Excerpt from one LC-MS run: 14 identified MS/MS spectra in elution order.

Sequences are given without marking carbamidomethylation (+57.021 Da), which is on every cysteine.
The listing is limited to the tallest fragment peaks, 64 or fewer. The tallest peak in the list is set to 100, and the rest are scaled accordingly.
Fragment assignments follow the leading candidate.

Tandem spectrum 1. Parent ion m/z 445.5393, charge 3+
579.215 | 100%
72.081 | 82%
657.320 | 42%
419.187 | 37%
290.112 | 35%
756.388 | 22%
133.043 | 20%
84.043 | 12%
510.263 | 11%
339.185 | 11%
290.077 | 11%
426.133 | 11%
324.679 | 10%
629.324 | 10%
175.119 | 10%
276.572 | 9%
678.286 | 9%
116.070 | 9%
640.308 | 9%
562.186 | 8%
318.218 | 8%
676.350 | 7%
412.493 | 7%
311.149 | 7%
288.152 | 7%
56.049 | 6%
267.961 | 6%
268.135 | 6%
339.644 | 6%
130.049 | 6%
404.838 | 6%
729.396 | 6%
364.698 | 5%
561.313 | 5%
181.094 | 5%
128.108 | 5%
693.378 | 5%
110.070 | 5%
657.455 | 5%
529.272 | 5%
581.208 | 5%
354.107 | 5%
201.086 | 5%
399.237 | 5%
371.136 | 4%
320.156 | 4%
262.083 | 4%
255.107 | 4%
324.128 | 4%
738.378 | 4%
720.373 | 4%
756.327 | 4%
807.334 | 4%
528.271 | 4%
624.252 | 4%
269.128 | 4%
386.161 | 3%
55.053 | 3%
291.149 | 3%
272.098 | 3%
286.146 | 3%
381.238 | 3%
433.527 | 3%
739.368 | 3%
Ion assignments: imm(V) at 72.081 | imm(E-18) at 84.043 | imm(C(cam)) at 133.043 | y1 at 175.119 | int(CE-28) at 262.083 | b2-18 at 268.135 | b2-17 at 269.128 | b2 at 286.146 | int(CE) at 290.077 | y4^2+ at 290.112 | b5-18^2+ at 320.156 | y5^2+ at 339.644 | b3 at 399.237 | y3 at 419.187 | b4-18 at 510.263 | b4 at 528.271 | y4-17 at 562.186 | y4 at 579.215 | a5 at 629.324 | b5 at 657.320 | y5 at 678.286 | b6-18 at 738.378 | b6-17 at 739.368 | b6 at 756.388 | y6 at 807.334
Sequence: ERIEEVCEDR
Certainty: 99%
Precursor mass error: +2.1 ppm | Protein: Large ribosomal subunit protein eL32 (rpl32, I3R7P2) | Location: 209-218 | Order not shown by the fragments: E1-R2, E8-D9

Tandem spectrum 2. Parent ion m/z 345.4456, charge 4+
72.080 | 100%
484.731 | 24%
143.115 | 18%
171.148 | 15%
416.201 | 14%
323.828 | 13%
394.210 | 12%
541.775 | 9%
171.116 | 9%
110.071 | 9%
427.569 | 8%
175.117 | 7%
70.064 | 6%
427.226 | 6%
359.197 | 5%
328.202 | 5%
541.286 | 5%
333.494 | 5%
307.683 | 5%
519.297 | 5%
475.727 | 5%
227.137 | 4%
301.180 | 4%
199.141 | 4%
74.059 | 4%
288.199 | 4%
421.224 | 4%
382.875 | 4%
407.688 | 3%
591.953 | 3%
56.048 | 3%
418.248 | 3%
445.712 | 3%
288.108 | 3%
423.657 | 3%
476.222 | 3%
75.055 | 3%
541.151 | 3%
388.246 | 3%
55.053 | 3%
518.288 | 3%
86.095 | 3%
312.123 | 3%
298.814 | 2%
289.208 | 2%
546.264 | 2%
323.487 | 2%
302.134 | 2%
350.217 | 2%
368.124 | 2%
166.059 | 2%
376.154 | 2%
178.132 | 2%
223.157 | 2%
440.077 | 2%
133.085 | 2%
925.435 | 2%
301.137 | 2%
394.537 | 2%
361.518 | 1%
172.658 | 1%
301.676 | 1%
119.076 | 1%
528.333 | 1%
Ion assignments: imm(V) at 72.080 | imm(L/I) at 86.095 | imm(H) at 110.071 | a2 at 171.148 | y1 at 175.117 | b2 at 199.141 | y5^2+ at 301.180 | y8^3+ at 323.487 | int(VIH) at 350.217 | y3 at 388.246 | y10^3+ at 394.210 | y7-17^2+ at 407.688 | y7^2+ at 416.201 | y11^3+ at 427.226 | y8-18^2+ at 475.727 | y8-17^2+ at 476.222 | y8^2+ at 484.731 | y9^2+ at 541.286
Sequence: VVVIHDDVNGRR
Certainty: 99%
Precursor mass error: +4.1 ppm | Protein: Lipoprotein (HFX_0491, I3R1W2) | Location: 144-155 | Order not shown by the fragments: V8-N9, G10-R11

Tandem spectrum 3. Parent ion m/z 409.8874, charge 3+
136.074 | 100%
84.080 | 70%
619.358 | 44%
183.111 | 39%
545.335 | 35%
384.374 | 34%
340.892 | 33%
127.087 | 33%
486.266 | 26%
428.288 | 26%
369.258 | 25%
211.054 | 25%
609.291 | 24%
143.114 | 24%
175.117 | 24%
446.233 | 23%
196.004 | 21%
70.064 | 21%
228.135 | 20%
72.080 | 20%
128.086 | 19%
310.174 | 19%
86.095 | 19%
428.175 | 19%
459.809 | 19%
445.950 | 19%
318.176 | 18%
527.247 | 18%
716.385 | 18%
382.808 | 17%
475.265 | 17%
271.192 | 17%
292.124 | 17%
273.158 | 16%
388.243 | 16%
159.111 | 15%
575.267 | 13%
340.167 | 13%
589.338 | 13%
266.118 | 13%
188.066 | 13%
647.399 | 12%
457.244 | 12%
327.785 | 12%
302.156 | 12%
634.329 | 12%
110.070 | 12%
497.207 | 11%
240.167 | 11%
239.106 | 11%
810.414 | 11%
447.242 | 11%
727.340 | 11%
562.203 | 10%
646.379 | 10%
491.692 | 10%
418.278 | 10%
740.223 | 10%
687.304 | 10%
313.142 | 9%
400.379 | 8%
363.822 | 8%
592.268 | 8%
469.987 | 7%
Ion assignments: imm(V) at 72.080 | imm(K-17) at 84.080 | imm(L/I) at 86.095 | b2-17^2+ at 127.087 | imm(Y) at 136.074 | b5^2+ at 310.174 | y3 at 318.176 | b3 at 369.258 | y4 at 446.233 | y5-17 at 592.268 | y5 at 609.291 | b5 at 619.358
Sequence: RLVSYYQGNK
Certainty: 90%
Precursor mass error: -0.3 ppm | Protein: Small ribosomal subunit protein uS15 (rps15P, I3R3R6) | Location: 128-137 | Order not shown by the fragments: R1-V3, S4-Y5, G8-K10

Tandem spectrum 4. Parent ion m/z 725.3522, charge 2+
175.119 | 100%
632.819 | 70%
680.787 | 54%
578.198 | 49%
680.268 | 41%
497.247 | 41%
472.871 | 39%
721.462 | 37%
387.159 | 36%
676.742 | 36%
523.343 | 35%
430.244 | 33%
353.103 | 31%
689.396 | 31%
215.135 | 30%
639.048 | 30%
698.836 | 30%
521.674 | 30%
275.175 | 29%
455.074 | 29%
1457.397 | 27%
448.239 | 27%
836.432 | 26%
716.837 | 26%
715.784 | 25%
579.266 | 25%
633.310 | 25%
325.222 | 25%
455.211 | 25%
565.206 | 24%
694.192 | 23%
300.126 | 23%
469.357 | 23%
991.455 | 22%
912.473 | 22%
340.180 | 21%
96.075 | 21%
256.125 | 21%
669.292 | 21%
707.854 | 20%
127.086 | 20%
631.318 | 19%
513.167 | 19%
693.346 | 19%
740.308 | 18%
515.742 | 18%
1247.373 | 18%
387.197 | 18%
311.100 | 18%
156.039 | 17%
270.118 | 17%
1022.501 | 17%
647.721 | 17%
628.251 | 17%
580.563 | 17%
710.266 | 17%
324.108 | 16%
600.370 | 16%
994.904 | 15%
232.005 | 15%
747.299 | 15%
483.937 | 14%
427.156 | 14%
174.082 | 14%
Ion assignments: y1 at 175.119 | b3 at 300.126 | b4 at 387.159 | b5-17 at 427.156 | y13^2+ at 632.819 | y7 at 689.396 | y8 at 836.432
Sequence: GQNSGGLM[+15.9949]SSAGLVR
Certainty: 90%
Precursor mass error: -9.9 ppm | Protein: Preprotein translocase subunit SecG (secG, I3R1M8) | Location: 4-18 | Order not shown by the fragments: G1-Q2, G5-L7, S9-V14

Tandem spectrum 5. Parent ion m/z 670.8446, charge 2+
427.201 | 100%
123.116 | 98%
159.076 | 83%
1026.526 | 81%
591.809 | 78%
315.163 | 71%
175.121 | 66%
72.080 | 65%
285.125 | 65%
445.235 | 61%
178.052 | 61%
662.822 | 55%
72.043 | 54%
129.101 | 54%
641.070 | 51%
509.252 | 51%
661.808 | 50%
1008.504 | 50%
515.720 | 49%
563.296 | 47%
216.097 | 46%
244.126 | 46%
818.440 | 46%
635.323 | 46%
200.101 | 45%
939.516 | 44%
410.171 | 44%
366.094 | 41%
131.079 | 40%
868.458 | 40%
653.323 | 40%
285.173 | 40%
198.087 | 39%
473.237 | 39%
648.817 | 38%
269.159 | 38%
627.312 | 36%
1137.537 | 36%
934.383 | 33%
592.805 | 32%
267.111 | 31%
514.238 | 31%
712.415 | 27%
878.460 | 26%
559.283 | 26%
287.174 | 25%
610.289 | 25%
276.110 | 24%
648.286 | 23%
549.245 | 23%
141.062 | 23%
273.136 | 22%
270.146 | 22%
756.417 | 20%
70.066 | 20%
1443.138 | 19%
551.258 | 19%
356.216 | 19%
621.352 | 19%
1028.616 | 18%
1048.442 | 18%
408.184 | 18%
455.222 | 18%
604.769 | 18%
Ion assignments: imm(V) at 72.080 | a2 at 131.079 | b2 at 159.076 | y1 at 175.121 | b3-18 at 198.087 | int(AQ) at 200.101 | b3 at 216.097 | int(SGV) at 244.126 | b4 at 315.163 | y3-17 at 410.171 | y3 at 427.201 | a6 at 445.235 | b6-18 at 455.222 | b6 at 473.237 | y4 at 514.238 | y10^2+ at 563.296 | y11^2+ at 591.809 | y5-17 at 610.289 | y5 at 627.312 | y12^2+ at 635.323 | y7 at 868.458 | y8 at 939.516 | y9-18 at 1008.504 | y9 at 1026.526
Sequence: ASGVSAQLLSHDR
Certainty: 90%
Precursor mass error: -7.3 ppm | Protein: Large ribosomal subunit protein uL2 (rpl2P, I3R7Q6) | Location: 121-133 | Order not shown by the fragments: Q7-L8, H11-D12

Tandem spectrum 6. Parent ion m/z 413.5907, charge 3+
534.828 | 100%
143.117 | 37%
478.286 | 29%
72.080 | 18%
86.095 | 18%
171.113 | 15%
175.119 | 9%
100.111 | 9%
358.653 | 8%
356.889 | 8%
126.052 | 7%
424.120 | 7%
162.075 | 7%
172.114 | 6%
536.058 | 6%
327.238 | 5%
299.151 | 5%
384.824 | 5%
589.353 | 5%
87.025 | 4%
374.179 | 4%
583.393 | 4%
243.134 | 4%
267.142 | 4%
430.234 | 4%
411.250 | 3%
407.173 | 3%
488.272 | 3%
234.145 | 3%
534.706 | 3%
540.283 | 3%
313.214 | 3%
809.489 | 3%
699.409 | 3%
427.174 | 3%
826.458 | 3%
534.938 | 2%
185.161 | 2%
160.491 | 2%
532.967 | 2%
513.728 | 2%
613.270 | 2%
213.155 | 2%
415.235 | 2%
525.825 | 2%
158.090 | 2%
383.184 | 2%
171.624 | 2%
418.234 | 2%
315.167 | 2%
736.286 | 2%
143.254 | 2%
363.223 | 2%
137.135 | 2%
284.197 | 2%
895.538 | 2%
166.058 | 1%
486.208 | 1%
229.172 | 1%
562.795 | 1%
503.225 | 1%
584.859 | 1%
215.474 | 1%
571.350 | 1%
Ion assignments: imm(V) at 72.080 | imm(L/I) at 86.095 | a2 at 143.117 | b2 at 171.113 | y1 at 175.119 | int(LE) at 243.134 | b3 at 284.197 | y9^3+ at 356.889 | y8^2+ at 478.286 | y9-18^2+ at 525.825 | y9^2+ at 534.828 | y5 at 583.393
Sequence: AVLESRPIVVR
Certainty: 90%
Precursor mass error: -0.3 ppm | Protein: DNA-binding protein (HFX_2883, I3R8J3) | Location: 363-373 | Order not shown by the fragments: A1-V2, E4-R6, P7-V10

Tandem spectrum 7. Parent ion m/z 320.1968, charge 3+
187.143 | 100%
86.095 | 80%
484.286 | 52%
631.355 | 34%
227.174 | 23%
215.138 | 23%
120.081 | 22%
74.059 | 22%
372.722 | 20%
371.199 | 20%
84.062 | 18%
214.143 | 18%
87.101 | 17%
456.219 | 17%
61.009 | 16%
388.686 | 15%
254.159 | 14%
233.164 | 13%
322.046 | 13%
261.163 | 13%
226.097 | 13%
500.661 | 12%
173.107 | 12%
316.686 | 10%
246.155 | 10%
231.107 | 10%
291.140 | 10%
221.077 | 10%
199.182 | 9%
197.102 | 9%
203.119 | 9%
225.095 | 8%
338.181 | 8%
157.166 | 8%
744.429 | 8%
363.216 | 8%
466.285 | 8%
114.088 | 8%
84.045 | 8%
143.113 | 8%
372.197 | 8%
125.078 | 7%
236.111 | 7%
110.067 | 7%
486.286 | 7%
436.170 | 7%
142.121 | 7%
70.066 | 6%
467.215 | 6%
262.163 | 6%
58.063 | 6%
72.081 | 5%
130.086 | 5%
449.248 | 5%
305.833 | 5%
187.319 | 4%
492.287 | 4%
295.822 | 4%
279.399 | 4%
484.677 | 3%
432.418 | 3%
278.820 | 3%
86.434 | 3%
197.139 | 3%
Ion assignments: y1^2+ at 74.059 | imm(L/I) at 86.095 | imm(F) at 120.081 | y1-17 at 130.086 | a2 at 187.143 | b2 at 215.138 | int(II) at 227.174 | int(ISH) at 338.181 | y3 at 371.199 | y6^2+ at 372.722 | y4-18 at 466.285 | y4 at 484.286 | y5 at 631.355 | y6 at 744.429
Sequence: TIIFISHK
Certainty: 98%
Precursor mass error: +4.0 ppm | Protein: ABC transporter ATP-binding protein (rbsA, I3R4M4) | Location: 194-201 | Order not shown by the fragments: T1-I2, S6-H7

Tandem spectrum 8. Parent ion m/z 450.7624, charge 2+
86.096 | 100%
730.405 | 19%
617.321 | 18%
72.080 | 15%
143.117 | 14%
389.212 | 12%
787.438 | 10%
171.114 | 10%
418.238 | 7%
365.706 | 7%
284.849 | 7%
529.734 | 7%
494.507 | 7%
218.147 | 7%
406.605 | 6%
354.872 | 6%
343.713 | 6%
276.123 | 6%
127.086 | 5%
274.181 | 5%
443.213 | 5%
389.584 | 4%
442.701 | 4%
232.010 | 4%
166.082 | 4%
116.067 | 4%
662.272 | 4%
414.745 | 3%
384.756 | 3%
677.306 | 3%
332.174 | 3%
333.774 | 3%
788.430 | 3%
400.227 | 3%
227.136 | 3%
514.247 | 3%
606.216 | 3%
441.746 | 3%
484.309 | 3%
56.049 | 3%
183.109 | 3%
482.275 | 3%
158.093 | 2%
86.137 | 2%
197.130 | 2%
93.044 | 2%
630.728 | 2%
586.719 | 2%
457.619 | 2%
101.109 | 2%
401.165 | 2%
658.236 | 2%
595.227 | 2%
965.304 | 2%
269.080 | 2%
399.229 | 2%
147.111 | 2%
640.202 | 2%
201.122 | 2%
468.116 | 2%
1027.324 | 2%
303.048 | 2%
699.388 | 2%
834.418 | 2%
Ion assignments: imm(V) at 72.080 | imm(L/I) at 86.096 | a2 at 143.117 | y1-17 at 158.093 | b2 at 171.114 | y6^2+ at 365.706 | y3 at 389.212 | int(DIDV) at 443.213 | y5 at 617.321 | y6 at 730.405 | y7 at 787.438
Sequence: LGIDIDVR
Certainty: 99%
Precursor mass error: +2.9 ppm | Order not shown by the fragments: D4-I5, D6-R8

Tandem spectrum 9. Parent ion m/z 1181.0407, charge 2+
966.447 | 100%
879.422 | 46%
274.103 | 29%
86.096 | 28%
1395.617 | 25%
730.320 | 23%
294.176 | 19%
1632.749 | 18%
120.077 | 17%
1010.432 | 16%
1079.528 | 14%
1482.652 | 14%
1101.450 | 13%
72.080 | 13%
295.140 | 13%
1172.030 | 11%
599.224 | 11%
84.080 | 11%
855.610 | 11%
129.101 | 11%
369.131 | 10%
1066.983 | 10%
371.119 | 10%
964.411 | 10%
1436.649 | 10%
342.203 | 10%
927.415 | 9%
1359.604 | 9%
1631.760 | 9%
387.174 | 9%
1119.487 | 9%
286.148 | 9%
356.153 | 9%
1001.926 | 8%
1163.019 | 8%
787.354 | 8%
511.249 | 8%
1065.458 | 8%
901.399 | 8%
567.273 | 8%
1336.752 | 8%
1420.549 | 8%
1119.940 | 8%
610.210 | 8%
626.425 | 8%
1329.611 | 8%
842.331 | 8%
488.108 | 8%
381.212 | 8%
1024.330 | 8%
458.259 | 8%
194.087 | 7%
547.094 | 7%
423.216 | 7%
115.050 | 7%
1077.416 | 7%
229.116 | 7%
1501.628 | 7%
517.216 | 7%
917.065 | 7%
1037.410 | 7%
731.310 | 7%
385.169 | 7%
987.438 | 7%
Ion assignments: imm(K-17) at 84.080 | imm(L/I) at 86.096 | int(GG) at 115.050 | imm(F) at 120.077 | y1-18 at 129.101 | b2 at 229.116 | int(SGE) at 274.103 | y2 at 294.176 | b3 at 342.203 | y3 at 381.212 | y5 at 567.273 | b7 at 730.320 | b8 at 787.354 | y8 at 879.422 | b10-18 at 927.415 | y9 at 966.447 | y20-17^2+ at 1001.926 | y20^2+ at 1010.432 | y21^2+ at 1066.983 | y10 at 1079.528 | b12-18 at 1101.450 | b12 at 1119.487 | p-18^2+ at 1172.030 | y12 at 1329.611 | b14 at 1395.617 | b15 at 1482.652 | y16 at 1631.760
Sequence: LDLSGEDGGTSSYISPSQGESFK
Certainty: 99%
Precursor mass error: +0.5 ppm | Protein: Protein-export membrane protein SecD (secD, I3R6A1) | Location: 343-365 | Order not shown by the fragments: L1-D2, S4-D7, G9-S11, P16-Q18, G19-E20, F22-K23

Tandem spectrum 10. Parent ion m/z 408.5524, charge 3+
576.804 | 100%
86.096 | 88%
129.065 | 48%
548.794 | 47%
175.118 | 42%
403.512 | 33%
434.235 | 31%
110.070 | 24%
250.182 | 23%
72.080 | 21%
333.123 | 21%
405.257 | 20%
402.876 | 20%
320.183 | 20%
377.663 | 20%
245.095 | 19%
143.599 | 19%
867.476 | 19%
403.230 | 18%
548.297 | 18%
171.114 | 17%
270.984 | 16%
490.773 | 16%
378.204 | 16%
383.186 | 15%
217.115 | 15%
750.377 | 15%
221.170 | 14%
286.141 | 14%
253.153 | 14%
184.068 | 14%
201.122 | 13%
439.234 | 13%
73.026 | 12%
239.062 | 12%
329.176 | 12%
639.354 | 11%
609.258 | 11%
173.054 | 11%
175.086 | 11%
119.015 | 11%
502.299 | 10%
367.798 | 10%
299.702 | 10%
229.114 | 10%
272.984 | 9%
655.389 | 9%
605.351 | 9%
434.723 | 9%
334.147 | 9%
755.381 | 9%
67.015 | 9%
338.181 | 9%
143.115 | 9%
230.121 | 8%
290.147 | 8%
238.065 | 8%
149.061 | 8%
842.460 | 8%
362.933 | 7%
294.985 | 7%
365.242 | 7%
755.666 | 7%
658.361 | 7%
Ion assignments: imm(V) at 72.080 | imm(L/I) at 86.096 | imm(H) at 110.070 | b2 at 129.065 | int(GD) at 173.054 | y1 at 175.118 | int(GDL) at 286.141 | y2 at 290.147 | y5^2+ at 320.183 | p-17^3+ at 402.876 | y3 at 403.230 | y7^2+ at 434.235 | y8^2+ at 490.773 | y4 at 502.299 | y9^2+ at 548.297 | y10^2+ at 576.804 | y5 at 639.354 | y7 at 867.476
Sequence: AGDLLDHVLDR
Certainty: 99%
Precursor mass error: +3.9 ppm | Protein: CDP-alcohol phosphatidyltransferase family protein (pgsA, I3R4B3) | Location: 84-94 | Order not shown by the fragments: L5-D6

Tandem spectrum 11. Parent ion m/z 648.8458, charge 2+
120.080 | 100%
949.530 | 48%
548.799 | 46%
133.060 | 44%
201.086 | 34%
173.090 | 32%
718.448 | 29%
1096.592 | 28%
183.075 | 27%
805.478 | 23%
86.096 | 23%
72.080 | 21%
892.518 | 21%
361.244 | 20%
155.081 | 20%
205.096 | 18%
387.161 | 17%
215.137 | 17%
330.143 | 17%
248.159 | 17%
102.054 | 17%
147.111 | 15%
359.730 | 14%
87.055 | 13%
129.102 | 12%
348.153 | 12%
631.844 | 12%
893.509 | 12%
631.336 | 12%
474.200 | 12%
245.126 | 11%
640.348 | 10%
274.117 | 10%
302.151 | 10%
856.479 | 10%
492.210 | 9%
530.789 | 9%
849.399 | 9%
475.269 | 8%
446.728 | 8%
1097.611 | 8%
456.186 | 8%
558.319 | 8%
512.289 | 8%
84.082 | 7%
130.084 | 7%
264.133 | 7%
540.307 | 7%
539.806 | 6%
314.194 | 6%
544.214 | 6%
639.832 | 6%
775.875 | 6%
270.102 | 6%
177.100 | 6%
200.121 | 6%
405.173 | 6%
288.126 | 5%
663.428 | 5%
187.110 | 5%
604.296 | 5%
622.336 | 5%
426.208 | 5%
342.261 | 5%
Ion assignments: imm(K-17) at 84.082 | imm(L/I) at 86.096 | a1 at 102.054 | imm(F) at 120.080 | y1-18 at 129.102 | y1-17 at 130.084 | y1 at 147.111 | a2 at 173.090 | int(FG-28) at 177.100 | b2-18 at 183.075 | b2 at 201.086 | int(FG) at 205.096 | int(LT) at 215.137 | int(PF) at 245.126 | y2 at 248.159 | b3-18 at 330.143 | b3 at 348.153 | y6^2+ at 359.730 | y3 at 361.244 | b4-18 at 387.161 | b4 at 405.173 | b5-18 at 474.200 | y9^2+ at 475.269 | b5 at 492.210 | y10-18^2+ at 539.806 | y10-18^2+ iso1 at 540.307 | y10^2+ at 548.799 | p-18^2+ at 639.832 | y6 at 718.448 | y7 at 805.478 | y8 at 892.518 | y9 at 949.530 | y10 at 1096.592
Sequence: EAFGSSPFILTK
Certainty: 99%
Precursor mass error: +0.7 ppm | Protein: NADH dehydrogenase (nuoB, I3R385) | Location: 37-48 | Order not shown by the fragments: E1-A2, P7-I9

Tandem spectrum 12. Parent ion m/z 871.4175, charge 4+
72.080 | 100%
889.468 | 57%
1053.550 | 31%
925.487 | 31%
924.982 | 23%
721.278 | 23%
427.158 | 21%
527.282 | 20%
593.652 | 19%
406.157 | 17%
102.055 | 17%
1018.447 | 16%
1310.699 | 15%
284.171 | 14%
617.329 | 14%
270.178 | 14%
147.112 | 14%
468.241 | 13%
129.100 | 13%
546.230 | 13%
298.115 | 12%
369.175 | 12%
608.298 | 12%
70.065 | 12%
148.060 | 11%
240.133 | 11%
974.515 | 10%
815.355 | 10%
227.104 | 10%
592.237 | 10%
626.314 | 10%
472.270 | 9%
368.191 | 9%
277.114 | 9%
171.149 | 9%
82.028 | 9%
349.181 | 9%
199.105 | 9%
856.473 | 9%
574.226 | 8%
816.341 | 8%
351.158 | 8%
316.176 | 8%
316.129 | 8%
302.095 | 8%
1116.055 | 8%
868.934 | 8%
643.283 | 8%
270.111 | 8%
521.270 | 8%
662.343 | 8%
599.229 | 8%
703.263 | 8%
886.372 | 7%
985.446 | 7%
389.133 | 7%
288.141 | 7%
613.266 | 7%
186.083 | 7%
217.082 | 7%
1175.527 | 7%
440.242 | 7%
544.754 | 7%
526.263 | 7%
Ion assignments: imm(P) at 70.065 | imm(V) at 72.080 | a1 at 102.055 | y1-18 at 129.100 | y1 at 147.112 | int(PT) at 199.105 | int(SE) at 217.082 | y2 at 284.171 | b2-18 at 298.115 | int(EGD) at 302.095 | b2 at 316.129 | int(PGDV) at 369.175 | int(EFE) at 406.157 | b3-18 at 427.158 | int(PGDVV) at 468.241 | y9^2+ at 527.282 | b4-18 at 574.226 | b4 at 592.237 | b5-18 at 703.263 | b5 at 721.278 | y17^2+ at 889.468 | y18^2+ at 924.982 | y18^2+ iso1 at 925.487 | y19^2+ at 974.515 | b8 at 1018.447 | y9 at 1053.550 | y22-18^2+ at 1116.055 | y12 at 1310.699
Sequence: EWEFEPTVSEGDEVAPGDVVGTVPETVTIEHK
Certainty: 90%
Precursor mass error: -0.1 ppm | Protein: A-type ATP synthase subunit A (atpA, I3R1D1) | Location: 125-156 | Order not shown by the fragments: E1-W2, E3-F4, P6-V8, S9-E13, P16-V20, G21-V23, P24-E30

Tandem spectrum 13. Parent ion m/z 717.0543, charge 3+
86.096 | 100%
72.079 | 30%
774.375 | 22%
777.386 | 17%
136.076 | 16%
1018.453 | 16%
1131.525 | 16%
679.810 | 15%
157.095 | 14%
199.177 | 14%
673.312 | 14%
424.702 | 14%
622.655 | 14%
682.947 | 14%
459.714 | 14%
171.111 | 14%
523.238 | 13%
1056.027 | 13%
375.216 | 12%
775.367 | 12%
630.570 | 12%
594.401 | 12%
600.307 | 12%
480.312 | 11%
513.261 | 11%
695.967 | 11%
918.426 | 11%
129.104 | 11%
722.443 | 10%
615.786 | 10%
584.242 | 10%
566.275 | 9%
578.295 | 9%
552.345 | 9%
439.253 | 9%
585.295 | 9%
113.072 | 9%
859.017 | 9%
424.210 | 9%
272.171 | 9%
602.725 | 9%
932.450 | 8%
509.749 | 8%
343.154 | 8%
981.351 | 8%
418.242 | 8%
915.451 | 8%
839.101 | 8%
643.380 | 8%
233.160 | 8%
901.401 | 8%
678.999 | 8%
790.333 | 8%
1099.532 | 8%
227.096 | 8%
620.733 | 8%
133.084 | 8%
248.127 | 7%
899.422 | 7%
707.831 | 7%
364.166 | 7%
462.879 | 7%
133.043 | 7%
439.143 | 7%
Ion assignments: imm(V) at 72.079 | imm(L/I) at 86.096 | b2 at 171.111 | int(PLVE) at 439.253 | y5 at 600.307 | y18^3+ at 622.655 | b7 at 722.443 | y7 at 774.375 | y10 at 1099.532
Sequence: LGIPLVEIGTGPDISSPEQAR
Certainty: 90%
Precursor mass error: -0.7 ppm | Protein: Glutamyl-tRNA(Gln) amidotransferase subunit E (gatE, I3R8K8) | Location: 183-203 | Order not shown by the fragments: L1-G2, P4-E7, I8-G11, P12-I14, P17-R21

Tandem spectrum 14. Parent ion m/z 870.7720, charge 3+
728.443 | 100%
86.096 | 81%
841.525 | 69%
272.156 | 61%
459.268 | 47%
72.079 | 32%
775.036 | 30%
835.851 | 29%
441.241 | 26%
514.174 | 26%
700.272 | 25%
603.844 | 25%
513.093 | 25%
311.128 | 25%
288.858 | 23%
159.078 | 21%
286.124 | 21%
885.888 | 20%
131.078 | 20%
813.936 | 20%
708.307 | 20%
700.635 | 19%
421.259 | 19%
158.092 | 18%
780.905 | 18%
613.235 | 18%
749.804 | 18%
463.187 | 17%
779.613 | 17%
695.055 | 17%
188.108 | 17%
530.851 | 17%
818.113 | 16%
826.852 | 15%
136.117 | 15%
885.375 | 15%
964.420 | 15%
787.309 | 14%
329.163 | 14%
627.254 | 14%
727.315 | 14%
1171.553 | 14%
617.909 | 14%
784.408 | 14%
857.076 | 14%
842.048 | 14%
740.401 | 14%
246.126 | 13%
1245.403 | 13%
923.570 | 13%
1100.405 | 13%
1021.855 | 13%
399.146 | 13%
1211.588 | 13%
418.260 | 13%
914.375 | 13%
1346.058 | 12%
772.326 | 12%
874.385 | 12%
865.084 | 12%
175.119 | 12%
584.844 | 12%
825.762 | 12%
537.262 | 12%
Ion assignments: imm(V) at 72.079 | imm(L/I) at 86.096 | y1-17 at 158.092 | b2 at 159.078 | y1 at 175.119 | b3 at 272.156 | y4 at 459.268 | b6-18 at 537.262 | y11^2+ at 584.844 | y7 at 728.443 | y8 at 841.525 | p-17^3+ at 865.084 | y9-17 at 923.570
Sequence: SALPDADDVWDADANNVLGVLNGLR
Certainty: 90%
Precursor mass error: +8.4 ppm | Protein: Uncharacterized protein (HFX_0482, I3R1V4) | Location: 32-56 | Order not shown by the fragments: S1-A2, P4-A14, N15-V17, G19-L21, N22-L24

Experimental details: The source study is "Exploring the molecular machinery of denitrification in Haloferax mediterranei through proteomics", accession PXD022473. Sample organism: Haloferax mediterranei ATCC 33500. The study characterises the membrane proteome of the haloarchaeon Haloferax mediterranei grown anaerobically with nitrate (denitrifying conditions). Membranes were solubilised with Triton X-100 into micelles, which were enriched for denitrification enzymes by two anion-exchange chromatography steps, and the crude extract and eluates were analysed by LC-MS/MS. Digestion of the proteins employed trypsin. The fragmentation method was CID.